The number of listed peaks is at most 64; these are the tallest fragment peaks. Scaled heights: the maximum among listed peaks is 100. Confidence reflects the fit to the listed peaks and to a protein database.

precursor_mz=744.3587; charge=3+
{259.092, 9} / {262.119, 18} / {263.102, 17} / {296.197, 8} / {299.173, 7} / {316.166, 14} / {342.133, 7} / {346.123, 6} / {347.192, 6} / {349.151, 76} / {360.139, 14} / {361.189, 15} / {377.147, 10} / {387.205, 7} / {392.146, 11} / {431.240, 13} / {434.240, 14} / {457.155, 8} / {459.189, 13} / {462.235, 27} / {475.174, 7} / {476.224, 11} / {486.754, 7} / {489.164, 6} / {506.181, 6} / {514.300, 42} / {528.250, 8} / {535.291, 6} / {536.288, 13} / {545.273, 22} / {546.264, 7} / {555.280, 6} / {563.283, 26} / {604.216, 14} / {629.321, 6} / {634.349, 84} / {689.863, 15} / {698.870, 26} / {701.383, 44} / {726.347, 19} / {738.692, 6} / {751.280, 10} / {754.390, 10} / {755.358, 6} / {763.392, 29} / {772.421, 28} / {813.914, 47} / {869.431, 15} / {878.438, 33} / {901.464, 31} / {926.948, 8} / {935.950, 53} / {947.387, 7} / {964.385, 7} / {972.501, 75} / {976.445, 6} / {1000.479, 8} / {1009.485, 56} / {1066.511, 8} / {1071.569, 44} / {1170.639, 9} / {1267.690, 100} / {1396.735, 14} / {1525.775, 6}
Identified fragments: {"259.09": "EE internal", "262.12": "NF internal", "263.10": "FD internal", "296.20": "PVV internal", "346.12": "DET internal", "347.19": "y3+", "360.14": "ETE internal", "361.19": "b3+", "377.15": "NFD internal", "392.15": "FDE internal", "459.19": "b4-NH3+", "486.75": "y9++", "536.29": "y10++", "555.28": "PKEEA internal", "634.35": "y12++", "689.86": "y13-H2O++", "698.87": "y13++", "701.38": "y6+", "738.69": "precursor-NH3+++", "754.39": "y14-H2O++", "763.39": "y14++", "772.42": "y7+", "813.91": "y15++", "901.46": "y8+", "926.95": "y17-H2O++", "935.95": "y17++", "964.39": "b8+", "972.50": "y9+", "1000.48": "y18-H2O++", "1009.49": "y18++", "1066.51": "y19++", "1071.57": "y10+", "1170.64": "y11+", "1267.69": "y12+", "1396.74": "y13+", "1525.78": "y14+"}
First choice: VNFDETEEPVVAEAPKEEAK
Confidence: very high
Formula: C97H151N23O37
Error: -4.4 ppm
Bond coverage: 14 of 19
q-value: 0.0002
From protein: DNA-directed RNA polymerase subunit alpha (rpoA, Q1D748)
Neutral mass: 2230.054 Da
Termini: one end was not made by the enzyme
Order not shown by the fragments: D4-E5, P15-E17, E18-K20

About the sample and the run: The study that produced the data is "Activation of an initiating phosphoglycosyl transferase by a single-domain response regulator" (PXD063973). The sample comes from Myxococcus xanthus DK 1622. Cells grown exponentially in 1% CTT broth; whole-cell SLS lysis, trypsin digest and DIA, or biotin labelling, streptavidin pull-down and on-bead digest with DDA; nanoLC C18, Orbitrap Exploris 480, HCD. Enzyme used for proteolysis: trypsin. MS2 spectra: HCD, acquired on Orbitrap Exploris 480.